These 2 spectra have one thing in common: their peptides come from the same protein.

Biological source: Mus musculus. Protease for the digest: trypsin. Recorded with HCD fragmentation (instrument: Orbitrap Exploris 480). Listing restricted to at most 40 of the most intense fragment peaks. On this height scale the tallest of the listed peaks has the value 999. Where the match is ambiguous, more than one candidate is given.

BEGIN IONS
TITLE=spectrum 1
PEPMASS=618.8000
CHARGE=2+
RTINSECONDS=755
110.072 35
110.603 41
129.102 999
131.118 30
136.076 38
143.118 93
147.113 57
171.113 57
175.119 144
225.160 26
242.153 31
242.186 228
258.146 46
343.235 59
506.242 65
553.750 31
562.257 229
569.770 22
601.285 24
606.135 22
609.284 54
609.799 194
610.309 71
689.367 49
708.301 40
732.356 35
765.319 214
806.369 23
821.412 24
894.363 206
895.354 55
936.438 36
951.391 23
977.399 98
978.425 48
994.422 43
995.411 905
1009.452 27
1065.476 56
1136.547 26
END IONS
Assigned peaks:
175.12	y1
225.16	b2-17
242.19	b2
343.24	b3
506.24	y4
553.75	y10-17^2
562.26	y10^2
609.80	precursor-18^2
708.30	y6
765.32	y7
894.36	y8
977.40	y9-18
995.41	y9
Candidates, best first: {"LKTEGSDLCDR": "99%"}

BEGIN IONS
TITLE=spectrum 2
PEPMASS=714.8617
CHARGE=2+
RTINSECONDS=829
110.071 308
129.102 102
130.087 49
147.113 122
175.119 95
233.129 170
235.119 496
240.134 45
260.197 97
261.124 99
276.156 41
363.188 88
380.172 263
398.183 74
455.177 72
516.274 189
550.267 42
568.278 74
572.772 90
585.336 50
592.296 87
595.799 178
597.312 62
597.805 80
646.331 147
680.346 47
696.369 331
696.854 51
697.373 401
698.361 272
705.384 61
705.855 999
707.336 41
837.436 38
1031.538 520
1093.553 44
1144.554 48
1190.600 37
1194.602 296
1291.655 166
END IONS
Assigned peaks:
110.07	imm H
129.10	y1-18
130.09	y1-17
147.11	y1
233.13	internal PY-28
235.12	b2
261.12	internal PY
276.16	y2
363.19	y3
380.17	b3-18
398.18	b3
516.27	y9^2
568.28	b10-18^2
592.30	y5
597.81	y10^2
646.33	y11^2
705.38	y6
705.86	precursor-18^2
1031.54	y9
1194.60	y10
1291.66	y11
Candidates, best first: {"HPYPTQITQSEK": "99%"}

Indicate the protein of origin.
Dolichyl-diphosphooligosaccharide--protein glycosyltransferase subunit 1 (Rpn1, Q91YQ5).

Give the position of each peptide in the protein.
HPYPTQITQSEK (141-152), LKTEGSDLCDR (538-548).

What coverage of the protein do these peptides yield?
23 of 608 residues covered (4%).